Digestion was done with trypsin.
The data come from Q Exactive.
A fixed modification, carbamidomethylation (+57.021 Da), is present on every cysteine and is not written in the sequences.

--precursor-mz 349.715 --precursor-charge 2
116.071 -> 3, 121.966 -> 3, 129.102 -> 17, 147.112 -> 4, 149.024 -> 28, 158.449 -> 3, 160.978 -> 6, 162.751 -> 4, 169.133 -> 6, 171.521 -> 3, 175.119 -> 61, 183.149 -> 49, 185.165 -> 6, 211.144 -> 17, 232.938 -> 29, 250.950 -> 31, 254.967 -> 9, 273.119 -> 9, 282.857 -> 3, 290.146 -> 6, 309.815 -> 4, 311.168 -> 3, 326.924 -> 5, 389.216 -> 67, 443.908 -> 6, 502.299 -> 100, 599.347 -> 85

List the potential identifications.
VPLANGK, 95%

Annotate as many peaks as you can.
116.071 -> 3 [n/a], 121.966 -> 3 [n/a], 129.102 -> 17 [y1-H2O], 147.112 -> 4 [y1], 149.024 -> 28 [n/a], 158.449 -> 3 [n/a], 160.978 -> 6 [n/a], 162.751 -> 4 [n/a], 169.133 -> 6 [a2], 171.521 -> 3 [n/a], 175.119 -> 61 [n/a], 183.149 -> 49 [int(PL-CO)], 185.165 -> 6 [n/a], 211.144 -> 17 [int(PL)], 232.938 -> 29 [n/a], 250.950 -> 31 [n/a], 254.967 -> 9 [n/a], 273.119 -> 9 [n/a], 282.857 -> 3 [n/a], 290.146 -> 6 [n/a], 309.815 -> 4 [n/a], 311.168 -> 3 [n/a], 326.924 -> 5 [n/a], 389.216 -> 67 [y4], 443.908 -> 6 [n/a], 502.299 -> 100 [y5], 599.347 -> 85 [y6]

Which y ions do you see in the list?
y1, y4, y5 and y6.

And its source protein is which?
Elp3/MiaA/NifB-like radical SAM core domain-containing protein (HNP76_000498, A0A7W8G772, Treponema ruminis), residues 693 to 699.

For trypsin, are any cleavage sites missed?
The peptide contains none.